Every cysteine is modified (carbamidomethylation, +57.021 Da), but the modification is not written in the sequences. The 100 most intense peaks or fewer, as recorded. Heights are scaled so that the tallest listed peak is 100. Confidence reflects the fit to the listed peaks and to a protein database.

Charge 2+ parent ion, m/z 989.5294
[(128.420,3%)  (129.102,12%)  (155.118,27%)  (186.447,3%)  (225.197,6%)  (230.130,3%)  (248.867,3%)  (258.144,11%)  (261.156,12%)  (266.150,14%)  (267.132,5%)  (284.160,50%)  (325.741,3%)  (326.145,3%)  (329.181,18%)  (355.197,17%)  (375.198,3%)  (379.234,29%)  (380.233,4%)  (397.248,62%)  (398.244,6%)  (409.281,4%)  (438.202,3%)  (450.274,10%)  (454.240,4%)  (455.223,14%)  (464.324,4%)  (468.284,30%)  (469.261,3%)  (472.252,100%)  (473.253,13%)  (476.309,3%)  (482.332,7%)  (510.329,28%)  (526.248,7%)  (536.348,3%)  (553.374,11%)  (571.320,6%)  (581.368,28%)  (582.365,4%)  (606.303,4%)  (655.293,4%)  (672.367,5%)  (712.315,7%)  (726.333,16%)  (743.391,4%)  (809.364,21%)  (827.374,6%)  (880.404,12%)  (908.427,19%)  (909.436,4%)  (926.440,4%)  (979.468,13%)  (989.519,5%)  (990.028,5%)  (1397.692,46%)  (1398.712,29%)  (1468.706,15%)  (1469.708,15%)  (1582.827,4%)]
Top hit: (+26)-EKLIAPVAEEEATVPNNK 0.90
Mods: an acetaldehyde adduct on the N-terminus; Calculated mass: 1977.0419 Da; Precursor error: +1.2 ppm; Bond coverage: 9 of 17; Protein match: L-lactate dehydrogenase B chain (LDHB, P07195); Order taken from the database: E1-K2, P6-A12, N17-K18
Peak labels: y1-H2O 129.102, y2 261.156, b2-H2O 266.150, b2-NH3 267.132, b2 284.160, internal PNN 326.145, y3 375.198, b3-H2O 379.234, b3 397.248, y4-H2O 454.240, y4-NH3 455.223, y4 472.252, y4 M+1 473.253, a4 482.332, b4 510.329, internal PVAEE 526.248, a5 553.374, y5 571.320, b5 581.368, internal PVAEEE 655.293, y6 672.367, y13 1397.692

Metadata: Material from Homo sapiens was analysed. Experimental condition: run type: fraction series; material: kidney cortex biopsy, pooled; fraction: gel slice 17. Proteins were cut into peptides with trypsin. Instrument used: Q Exactive HF.